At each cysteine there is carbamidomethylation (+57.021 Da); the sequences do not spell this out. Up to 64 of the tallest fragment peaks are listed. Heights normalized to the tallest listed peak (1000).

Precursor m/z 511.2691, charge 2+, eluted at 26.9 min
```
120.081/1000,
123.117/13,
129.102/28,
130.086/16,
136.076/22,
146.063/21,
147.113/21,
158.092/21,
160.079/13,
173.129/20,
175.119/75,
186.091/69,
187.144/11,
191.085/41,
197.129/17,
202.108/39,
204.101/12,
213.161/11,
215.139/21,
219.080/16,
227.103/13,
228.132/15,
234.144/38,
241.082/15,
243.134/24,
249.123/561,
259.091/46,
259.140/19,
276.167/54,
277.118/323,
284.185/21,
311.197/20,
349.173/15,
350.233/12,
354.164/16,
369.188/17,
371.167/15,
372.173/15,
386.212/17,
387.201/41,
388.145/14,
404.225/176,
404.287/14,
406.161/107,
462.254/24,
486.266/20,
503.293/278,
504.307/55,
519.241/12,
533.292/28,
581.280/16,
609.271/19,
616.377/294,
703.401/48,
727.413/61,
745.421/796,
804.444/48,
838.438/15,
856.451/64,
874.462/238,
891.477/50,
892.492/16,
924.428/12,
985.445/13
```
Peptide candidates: {"FEELVQTR": "99%"}
Molecular formula: C45H72N12O15
Cleavages seen: 7 of 7
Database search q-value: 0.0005
Residues the ladder does not order: none
Peak assignments: 120.081 = F immonium, 745.421 = y6, 249.123 = a2, 277.118 = b2, 616.377 = y5, 503.293 = y4, 874.462 = y7, 404.225 = y3, 406.161 = b3, 175.119 = y1, 856.451 = y7-18, 727.413 = y6-18, 276.167 = y2, 259.091 = EE internal, 387.201 = y3-17, 243.134 = EL internal, 158.092 = y1-17, 215.139 = EL-28 internal, 486.266 = y4-17, 259.140 = y2-17, 386.212 = y3-18, 241.082 = EE-18 internal, 519.241 = b4, 213.161 = LV internal
Likely interfering peptide: MSTGLALDSK, charge 2, m/z 511.76; its peaks: 147.113 = y1, 219.080 = b2, 234.144 = y2, 349.173 = y3, 462.254 = y4, 533.292 = y5, 703.401 = y7, 804.444 = y8, 891.477 = y9

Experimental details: Organisms in this study: Escherichia coli and Saccharomyces cerevisiae. Sample conditions: material: recombinant Trx-Pol32 RBM (aa 248-264) fusion protein expressed in E. coli; treatment: in vitro kinase reaction with TAP-tagged Cdc7. For digestion, trypsin was used. Spectra from Orbitrap Exploris 480, fragmentation method HCD.